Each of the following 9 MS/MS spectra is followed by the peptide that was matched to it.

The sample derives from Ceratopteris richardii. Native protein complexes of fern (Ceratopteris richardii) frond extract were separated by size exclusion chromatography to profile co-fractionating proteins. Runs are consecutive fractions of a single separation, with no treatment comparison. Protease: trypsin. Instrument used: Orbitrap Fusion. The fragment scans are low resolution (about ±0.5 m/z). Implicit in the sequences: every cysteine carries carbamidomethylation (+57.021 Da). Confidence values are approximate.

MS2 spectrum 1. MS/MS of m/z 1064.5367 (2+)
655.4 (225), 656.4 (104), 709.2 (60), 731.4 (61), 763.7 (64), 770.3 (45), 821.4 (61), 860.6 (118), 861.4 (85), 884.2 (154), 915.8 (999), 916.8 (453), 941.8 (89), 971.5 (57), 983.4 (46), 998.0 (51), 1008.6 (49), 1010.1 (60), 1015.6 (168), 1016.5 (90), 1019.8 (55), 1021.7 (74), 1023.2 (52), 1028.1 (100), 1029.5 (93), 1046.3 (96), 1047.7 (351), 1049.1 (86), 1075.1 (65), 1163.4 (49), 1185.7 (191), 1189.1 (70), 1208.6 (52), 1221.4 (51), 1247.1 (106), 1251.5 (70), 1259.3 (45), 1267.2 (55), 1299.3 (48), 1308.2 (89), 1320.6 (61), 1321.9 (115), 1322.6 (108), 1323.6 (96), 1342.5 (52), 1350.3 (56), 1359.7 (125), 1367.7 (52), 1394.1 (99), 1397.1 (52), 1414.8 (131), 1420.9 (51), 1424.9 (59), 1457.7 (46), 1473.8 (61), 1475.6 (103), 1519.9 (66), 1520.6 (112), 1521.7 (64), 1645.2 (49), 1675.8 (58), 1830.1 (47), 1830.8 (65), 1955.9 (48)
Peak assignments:
* 655.4 = y6
* 770.3 = y7 +D
* 1420.9 = y13
* 1519.9 = y14 +V
* 1675.8 = y16 +GV
* 915.8 = y18²⁺ +PG
* 1473.8 = b15
* 656.4 = y6 isotope
Candidate: GLQPGGVVVDM[+15.9949]TTSDPALAQR
Probability correct: 90%
Modifications: oxidation on M11

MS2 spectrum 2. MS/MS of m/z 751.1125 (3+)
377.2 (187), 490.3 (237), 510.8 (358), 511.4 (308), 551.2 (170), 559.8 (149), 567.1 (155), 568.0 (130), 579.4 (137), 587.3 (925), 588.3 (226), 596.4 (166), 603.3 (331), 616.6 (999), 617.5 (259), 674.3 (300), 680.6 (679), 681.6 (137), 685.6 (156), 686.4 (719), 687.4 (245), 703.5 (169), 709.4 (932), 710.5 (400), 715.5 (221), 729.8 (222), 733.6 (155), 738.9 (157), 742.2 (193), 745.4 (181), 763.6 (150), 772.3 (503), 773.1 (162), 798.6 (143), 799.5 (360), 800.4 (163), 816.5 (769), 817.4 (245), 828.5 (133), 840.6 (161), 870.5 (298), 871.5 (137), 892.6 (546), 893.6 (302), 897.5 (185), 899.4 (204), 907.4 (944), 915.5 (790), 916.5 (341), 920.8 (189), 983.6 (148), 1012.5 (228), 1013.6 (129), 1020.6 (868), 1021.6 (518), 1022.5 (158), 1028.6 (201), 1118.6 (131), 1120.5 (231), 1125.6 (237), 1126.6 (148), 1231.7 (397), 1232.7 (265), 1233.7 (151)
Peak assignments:
* 709.4 = y7
* 1020.6 = y10 +PTL
* 510.8 = y10²⁺
* 680.6 = y13²⁺ +PEL
* 729.8 = y14²⁺ +V
* 1012.5 = y19²⁺
* 892.6 = b8
* 1118.6 = b10 +PE
* 559.8 = b10²⁺
* 1231.7 = b11 +L
* 616.6 = b11²⁺
* 715.5 = b13²⁺ +PT
* 772.3 = b14²⁺ +L
* 920.8 = b17²⁺ +PSI
* 745.4 = prec-H2O³⁺
* 710.5 = y7 isotope
* 893.6 = b8 isotope
* 1021.6 = y10 isotope
* 1232.7 = b11 isotope
Candidate: MPVRPIVVPELPTLPSIPAPK
Probability correct: 90%
Modifications: none

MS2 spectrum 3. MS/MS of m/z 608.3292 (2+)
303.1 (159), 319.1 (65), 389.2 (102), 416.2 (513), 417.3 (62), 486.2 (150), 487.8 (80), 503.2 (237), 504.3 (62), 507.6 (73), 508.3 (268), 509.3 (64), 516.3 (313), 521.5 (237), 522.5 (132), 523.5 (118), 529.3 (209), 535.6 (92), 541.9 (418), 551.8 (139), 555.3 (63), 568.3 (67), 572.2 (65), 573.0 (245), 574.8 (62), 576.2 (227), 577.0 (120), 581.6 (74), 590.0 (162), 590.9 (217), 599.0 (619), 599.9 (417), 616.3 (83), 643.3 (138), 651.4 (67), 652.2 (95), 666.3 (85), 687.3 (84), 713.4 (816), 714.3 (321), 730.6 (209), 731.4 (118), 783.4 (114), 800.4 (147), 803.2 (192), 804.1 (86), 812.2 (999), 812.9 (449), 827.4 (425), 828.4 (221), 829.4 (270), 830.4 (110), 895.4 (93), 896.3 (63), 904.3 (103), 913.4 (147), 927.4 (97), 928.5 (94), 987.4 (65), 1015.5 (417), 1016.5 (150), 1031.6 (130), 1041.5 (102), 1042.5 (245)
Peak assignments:
* 303.1 = y2 +QR
* 416.2 = y3 +I
* 529.3 = y4 +I
* 616.3 = y5 +S
* 713.4 = y6 +P
* 827.4 = y7 +N
* 487.8 = y8²⁺ +M[+15.9949]
* 1031.6 = y9 +G
* 516.3 = y9²⁺
* 551.8 = y10²⁺ +A
* 389.2 = b4
* 503.2 = b5 +N
* 687.3 = b7 +PS
* 800.4 = b8 +I
* 913.4 = b9 +I
* 1041.5 = b10 +Q
* 486.2 = b5-NH3
* 783.4 = b8-NH3
* 895.4 = b9-H2O
* 572.2 = a6
* 599.0 = prec-H2O²⁺
* 417.3 = y3 isotope
* 504.3 = b5 isotope
* 714.3 = y6 isotope
* 828.4 = y7 isotope
Candidate: LAGM[+15.9949]NPSIIQR
Probability correct: 99%
Modifications: oxidation on M4

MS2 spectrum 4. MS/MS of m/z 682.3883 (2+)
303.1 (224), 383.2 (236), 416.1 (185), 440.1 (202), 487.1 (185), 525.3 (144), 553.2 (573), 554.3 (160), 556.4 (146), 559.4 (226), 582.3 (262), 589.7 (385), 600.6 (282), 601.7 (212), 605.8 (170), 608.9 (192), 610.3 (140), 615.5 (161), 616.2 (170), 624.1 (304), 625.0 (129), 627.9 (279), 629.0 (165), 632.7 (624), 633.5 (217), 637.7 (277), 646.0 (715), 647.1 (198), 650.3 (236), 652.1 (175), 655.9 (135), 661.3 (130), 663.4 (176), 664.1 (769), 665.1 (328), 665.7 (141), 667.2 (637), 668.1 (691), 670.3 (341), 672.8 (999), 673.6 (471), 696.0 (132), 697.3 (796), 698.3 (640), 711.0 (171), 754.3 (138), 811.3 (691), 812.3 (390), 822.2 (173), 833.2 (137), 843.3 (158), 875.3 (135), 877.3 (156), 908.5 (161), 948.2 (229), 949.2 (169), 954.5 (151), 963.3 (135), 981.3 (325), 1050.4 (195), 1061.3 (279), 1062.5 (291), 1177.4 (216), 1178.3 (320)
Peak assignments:
* 303.1 = y2 +QR
* 416.1 = y3 +I
* 487.1 = y4 +A
* 697.3 = y6 +PL
* 811.3 = y7 +N
* 981.3 = y9 +GL
* 383.2 = b4
* 440.1 = b5 +G
* 553.2 = b6 +L
* 667.2 = b7 +N
* 877.3 = b9 +PL
* 582.3 = y5-H2O
* 554.3 = b6 isotope
* 812.3 = y7 isotope
Candidate: [-17.0265]-QSLAGLNPLAIQR
Probability correct: 99%
Modifications: cyclisation to pyroglutamate on the N-terminus

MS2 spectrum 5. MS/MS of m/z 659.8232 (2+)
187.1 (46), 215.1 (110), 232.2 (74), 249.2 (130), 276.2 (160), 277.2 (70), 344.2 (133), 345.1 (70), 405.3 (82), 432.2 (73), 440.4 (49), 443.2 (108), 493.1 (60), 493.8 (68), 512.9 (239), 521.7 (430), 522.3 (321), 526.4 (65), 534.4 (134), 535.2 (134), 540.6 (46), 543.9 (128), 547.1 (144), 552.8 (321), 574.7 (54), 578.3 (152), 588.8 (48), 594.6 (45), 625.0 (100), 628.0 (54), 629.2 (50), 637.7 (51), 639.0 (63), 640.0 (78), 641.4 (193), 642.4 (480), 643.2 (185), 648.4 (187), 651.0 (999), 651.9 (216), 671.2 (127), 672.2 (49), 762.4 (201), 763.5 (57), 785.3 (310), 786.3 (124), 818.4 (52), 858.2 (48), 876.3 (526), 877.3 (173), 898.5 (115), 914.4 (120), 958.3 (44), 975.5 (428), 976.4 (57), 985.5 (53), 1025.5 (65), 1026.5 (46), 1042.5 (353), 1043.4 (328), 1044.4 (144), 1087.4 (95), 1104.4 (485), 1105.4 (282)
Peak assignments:
* 276.2 = y2 +TR
* 405.3 = y3 +E
* 671.2 = y5 +HE
* 785.3 = y6 +N
* 898.5 = y7 +L
* 985.5 = y8 +S
* 1042.5 = y9 +G
* 521.7 = y9²⁺
* 578.3 = y10²⁺ +L
* 648.4 = b6
* 914.4 = b8 +HE
* 512.9 = y9-H2O²⁺
* 249.2 = a2
* 534.4 = b5 or y4
* 651.0 = prec-H2O²⁺
* 672.2 = y5 isotope
* 786.3 = y6 isotope
Candidate: YLGSLNHEETR
Probability correct: 99%
Modifications: none

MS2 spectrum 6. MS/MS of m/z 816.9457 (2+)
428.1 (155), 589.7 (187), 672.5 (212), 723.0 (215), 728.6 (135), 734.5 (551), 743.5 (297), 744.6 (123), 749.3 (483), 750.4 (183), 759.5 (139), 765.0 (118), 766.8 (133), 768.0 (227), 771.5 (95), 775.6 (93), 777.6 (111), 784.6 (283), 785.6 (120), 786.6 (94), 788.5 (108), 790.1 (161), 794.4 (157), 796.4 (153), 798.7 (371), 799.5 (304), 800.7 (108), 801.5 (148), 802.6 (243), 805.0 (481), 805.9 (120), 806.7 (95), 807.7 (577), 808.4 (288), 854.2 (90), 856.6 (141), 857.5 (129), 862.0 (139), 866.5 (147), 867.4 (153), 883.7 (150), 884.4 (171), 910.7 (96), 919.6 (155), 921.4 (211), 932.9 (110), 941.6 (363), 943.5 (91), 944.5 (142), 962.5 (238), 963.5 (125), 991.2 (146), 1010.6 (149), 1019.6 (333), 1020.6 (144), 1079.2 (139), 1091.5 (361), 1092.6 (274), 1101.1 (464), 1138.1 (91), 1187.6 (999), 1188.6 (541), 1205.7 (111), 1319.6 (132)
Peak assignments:
* 672.5 = y6
* 743.5 = y7 +A
* 856.6 = y8 +I
* 1019.6 = y9 +Y
* 723.0 = y14²⁺
* 759.5 = b8-H2O
* 943.5 = b10-H2O
* 1187.6 = y11 or b12
* 807.7 = prec-H2O²⁺
* 744.6 = y7 isotope
* 1020.6 = y9 isotope
Candidate: STVGTPAYIAPEVLSK
Probability correct: 90%
Modifications: none

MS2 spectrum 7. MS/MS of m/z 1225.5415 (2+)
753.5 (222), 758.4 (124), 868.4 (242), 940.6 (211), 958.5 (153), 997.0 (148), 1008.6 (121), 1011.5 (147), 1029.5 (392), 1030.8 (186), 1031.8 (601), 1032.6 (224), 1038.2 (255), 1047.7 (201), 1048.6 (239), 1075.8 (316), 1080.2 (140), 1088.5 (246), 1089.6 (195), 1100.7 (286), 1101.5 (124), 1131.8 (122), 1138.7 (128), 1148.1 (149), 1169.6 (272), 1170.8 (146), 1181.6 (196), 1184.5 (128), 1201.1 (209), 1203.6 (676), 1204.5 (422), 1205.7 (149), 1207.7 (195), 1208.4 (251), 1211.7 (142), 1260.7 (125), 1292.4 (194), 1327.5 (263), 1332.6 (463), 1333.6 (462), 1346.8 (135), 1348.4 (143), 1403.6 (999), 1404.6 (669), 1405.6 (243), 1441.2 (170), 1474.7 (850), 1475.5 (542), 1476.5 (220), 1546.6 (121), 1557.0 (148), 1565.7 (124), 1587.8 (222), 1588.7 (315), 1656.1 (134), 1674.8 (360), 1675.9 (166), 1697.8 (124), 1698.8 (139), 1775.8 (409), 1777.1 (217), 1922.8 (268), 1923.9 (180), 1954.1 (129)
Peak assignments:
* 753.5 = y5
* 868.4 = y6 +D
* 1088.5 = y8 +GY
* 1203.6 = y9 +D
* 1332.6 = y10 +E
* 1403.6 = y11 +A
* 1474.7 = y12 +A
* 1587.8 = y13 +L
* 1674.8 = y14 +S
* 1775.8 = y15 +T
* 1922.8 = y16 +M[+15.9949]
* 1047.7 = b10
* 1697.8 = b16
* 758.4 = b7-H2O
* 958.5 = b9-H2O
* 1029.5 = b10-H2O
* 1089.6 = y8 isotope
* 1204.5 = y9 isotope
* 1333.6 = y10 isotope
* 1404.6 = y11 isotope
* 1475.5 = y12 isotope
* 1675.9 = y14 isotope
* 1698.8 = b16 isotope
* 1923.9 = y16 isotope
Candidate: GIDEIM[+15.9949]TSLAAEDGYDWQEYK
Probability correct: 99%
Modifications: oxidation on M6

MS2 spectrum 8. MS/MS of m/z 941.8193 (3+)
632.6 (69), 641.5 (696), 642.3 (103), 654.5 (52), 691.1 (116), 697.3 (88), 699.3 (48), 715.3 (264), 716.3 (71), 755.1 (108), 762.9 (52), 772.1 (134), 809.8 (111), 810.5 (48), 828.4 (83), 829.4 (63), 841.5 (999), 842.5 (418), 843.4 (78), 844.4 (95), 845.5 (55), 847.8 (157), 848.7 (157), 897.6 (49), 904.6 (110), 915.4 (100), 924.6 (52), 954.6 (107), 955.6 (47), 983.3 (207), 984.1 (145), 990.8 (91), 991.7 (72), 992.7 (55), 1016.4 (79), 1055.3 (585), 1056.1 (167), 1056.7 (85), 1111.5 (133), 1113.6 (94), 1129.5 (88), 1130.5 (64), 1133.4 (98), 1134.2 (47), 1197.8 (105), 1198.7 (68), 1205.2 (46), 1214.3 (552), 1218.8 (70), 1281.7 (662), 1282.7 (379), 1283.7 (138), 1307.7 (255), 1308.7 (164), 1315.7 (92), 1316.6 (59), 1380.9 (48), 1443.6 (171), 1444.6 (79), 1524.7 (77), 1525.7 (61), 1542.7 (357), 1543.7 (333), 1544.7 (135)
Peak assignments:
* 841.5 = y7
* 954.6 = y8 +L
* 1281.7 = y11 +PET
* 641.5 = y11²⁺
* 1380.9 = y12 +V
* 691.1 = y12²⁺
* 755.1 = y13²⁺ +Q
* 847.8 = y14²⁺ +W
* 904.6 = y15²⁺ +L
* 990.8 = y17²⁺ +AT
* 1055.3 = y18²⁺ +E
* 1133.4 = y20²⁺ +GV
* 1197.8 = y21²⁺ +E
* 715.3 = b8
* 844.4 = b9 +E
* 915.4 = b10 +A
* 1016.4 = b11 +T
* 1129.5 = b12 +L
* 1315.7 = b13 +W
* 1443.6 = b14 +Q
* 1542.7 = b15 +V
* 772.1 = b15²⁺
* 697.3 = b8-H2O
* 1111.5 = b12-H2O
* 1524.7 = b15-H2O
* 762.9 = b15-H2O²⁺
* 716.3 = b8 isotope
* 842.5 = y7 isotope
* 845.5 = b9 isotope
* 955.6 = y8 isotope
* 1130.5 = b12 isotope
* 1282.7 = y11 isotope
* 1316.6 = b13 isotope
* 1444.6 = b14 isotope
* 1543.7 = b15 isotope
Candidate: GADSVEGVEATLWQVPETLPEQVLQK
Probability correct: 99%
Modifications: none

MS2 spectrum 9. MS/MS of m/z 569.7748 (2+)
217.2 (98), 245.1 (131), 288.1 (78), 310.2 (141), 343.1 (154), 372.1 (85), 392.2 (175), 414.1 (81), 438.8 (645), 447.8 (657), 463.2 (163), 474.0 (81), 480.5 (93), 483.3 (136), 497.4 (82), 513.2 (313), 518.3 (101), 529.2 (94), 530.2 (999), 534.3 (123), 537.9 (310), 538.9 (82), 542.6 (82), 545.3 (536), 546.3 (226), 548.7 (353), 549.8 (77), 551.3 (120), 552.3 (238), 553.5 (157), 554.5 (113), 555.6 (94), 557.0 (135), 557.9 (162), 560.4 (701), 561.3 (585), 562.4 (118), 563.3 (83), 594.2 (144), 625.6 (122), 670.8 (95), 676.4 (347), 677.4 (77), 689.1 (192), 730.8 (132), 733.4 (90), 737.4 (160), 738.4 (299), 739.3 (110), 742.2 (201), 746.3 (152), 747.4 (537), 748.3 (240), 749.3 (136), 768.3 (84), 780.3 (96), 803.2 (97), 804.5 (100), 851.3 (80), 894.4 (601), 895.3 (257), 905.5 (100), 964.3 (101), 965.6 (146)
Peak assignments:
* 288.1 = y2 +LR
* 545.3 = y5 +GEA
* 676.4 = y6 +M
* 747.4 = y7 +A
* 894.4 = y8 +M[+15.9949]
* 447.8 = y8²⁺
* 513.2 = y9²⁺ +M
* 245.1 = b2 +LM
* 392.2 = b3 +M[+15.9949]
* 463.2 = b4 +A
* 594.2 = b5 +M
* 780.3 = b7 +GE
* 851.3 = b8 +A
* 964.3 = b9 +L
* 217.2 = a2
* 560.4 = prec-H2O²⁺
* 546.3 = y5 isotope
* 677.4 = y6 isotope
* 748.3 = y7 isotope
* 895.3 = y8 isotope
Candidate: LMM[+15.9949]AMGEALR
Probability correct: 99%
Modifications: oxidation on M3